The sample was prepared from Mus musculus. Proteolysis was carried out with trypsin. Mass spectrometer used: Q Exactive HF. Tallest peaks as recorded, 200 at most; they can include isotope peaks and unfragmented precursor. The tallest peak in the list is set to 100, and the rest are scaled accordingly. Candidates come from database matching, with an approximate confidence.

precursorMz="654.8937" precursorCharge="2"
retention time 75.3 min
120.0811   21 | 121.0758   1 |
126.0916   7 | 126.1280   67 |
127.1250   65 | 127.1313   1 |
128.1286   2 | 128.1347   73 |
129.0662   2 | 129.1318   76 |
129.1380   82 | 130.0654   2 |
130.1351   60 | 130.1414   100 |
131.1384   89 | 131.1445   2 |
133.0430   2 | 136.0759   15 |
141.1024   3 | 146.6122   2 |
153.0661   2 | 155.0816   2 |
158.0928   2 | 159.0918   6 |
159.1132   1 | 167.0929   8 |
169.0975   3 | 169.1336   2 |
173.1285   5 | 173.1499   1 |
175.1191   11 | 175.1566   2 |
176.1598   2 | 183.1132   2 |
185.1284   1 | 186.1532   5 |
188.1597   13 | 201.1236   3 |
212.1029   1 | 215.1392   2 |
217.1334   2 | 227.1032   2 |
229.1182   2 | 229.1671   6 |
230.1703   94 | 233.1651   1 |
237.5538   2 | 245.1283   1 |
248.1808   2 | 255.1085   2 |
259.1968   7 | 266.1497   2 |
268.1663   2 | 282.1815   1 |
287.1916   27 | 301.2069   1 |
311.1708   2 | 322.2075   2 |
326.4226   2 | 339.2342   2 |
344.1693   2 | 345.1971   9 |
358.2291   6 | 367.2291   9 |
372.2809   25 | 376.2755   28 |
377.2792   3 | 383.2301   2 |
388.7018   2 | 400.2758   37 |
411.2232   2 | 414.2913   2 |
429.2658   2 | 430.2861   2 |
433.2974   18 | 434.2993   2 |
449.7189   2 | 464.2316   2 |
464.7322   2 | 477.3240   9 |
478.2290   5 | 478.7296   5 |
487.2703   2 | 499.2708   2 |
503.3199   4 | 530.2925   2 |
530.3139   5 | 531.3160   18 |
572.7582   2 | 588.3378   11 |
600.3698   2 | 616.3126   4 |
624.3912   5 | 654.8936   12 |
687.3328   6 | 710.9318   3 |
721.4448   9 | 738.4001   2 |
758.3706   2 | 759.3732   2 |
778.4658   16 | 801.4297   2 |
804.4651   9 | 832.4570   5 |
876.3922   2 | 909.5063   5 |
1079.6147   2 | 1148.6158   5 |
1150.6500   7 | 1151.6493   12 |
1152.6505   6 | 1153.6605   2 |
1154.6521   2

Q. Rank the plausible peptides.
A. (+229.16)-GLMGPFTK(+229.16)
Conf.: firm
Alternative assignments: n/a

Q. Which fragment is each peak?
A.
- imm F, 120.08
- tag reporter, 126.13
- tag reporter, 127.13
- tag reporter, 127.13
- tag reporter, 128.13
- tag reporter, 128.13
- tag reporter, 129.13
- tag reporter, 129.14
- tag reporter, 130.14
- tag reporter, 130.14
- tag reporter, 131.14
- tag reporter, 131.14
- tag ion, 230.17
- a1, 259.20
- b1, 287.19
- a2, 372.28
- y1, 376.28
- y1+i, 377.28
- b2, 400.28
- y2, 477.32
- a3, 503.32
- b3, 531.32
- b4, 588.34
- y3, 624.39
- precursor(2+), 654.89
- y4, 721.44
- y5, 778.47
- a6, 804.47
- b6, 832.46
- y6, 909.51

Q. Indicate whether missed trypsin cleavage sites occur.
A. Zero.

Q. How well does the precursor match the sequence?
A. Calculated m/z 654.8911 implies an error of +3.9 ppm.